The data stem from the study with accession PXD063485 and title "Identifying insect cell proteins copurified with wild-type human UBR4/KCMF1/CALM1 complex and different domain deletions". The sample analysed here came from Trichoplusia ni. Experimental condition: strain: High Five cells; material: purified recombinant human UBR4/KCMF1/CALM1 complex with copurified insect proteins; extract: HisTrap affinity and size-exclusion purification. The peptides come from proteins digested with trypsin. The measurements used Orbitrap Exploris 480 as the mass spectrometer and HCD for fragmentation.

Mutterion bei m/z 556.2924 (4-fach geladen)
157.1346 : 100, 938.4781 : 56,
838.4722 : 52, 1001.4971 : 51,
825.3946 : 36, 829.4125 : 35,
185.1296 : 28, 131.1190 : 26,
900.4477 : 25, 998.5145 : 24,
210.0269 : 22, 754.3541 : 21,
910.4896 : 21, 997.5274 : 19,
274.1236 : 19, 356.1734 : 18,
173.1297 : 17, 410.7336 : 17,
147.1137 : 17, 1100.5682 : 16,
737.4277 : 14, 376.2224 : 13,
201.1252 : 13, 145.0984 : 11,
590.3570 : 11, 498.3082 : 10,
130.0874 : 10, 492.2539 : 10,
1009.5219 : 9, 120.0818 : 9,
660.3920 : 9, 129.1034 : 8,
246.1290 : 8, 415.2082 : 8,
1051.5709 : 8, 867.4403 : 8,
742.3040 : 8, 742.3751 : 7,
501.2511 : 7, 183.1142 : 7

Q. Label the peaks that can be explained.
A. y1 +K 147.1137; y4 +HTL 498.3082; y6 +ED 742.3751; y7 +S 829.4125; y7^2 415.2082; y8 +A 900.4477; y9 +T 1001.4971; y9^2 501.2511; y10 +V 1100.5682; b2 +AL 185.1296; b8 867.4403; b9 +A 938.4781; b10 +A 1009.5219; y1-H2O 129.1034; y1-NH3 130.0874; a2 157.1346; a9 910.4896; VT-CO internal 173.1297; VT-H2O internal 183.1142; VT internal 201.1252; AFH internal 356.1734; immonium F 120.0818

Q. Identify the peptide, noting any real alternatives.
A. ALAFHPTEAALVTASEDHTLK
Probability correct: 99%

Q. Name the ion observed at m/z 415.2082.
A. The peak at m/z 415.2082 belongs to y7^2, i.e. the last 7 residues (SEDHTLK), charge 2+.